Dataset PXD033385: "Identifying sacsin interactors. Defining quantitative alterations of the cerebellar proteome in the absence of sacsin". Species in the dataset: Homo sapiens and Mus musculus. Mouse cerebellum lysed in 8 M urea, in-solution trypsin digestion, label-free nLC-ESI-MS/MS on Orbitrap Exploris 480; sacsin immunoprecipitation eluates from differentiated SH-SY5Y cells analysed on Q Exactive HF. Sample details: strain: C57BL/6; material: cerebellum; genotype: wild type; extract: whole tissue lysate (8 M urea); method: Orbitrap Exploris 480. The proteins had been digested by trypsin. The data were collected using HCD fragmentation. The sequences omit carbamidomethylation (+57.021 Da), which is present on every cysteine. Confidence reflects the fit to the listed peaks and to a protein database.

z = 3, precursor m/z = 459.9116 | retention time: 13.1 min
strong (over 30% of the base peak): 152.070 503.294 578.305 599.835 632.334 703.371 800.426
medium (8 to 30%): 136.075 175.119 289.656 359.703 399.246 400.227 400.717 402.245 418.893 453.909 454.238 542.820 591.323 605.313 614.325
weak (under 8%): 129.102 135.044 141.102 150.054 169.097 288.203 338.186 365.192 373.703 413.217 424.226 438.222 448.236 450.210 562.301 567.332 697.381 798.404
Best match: no peptide assigned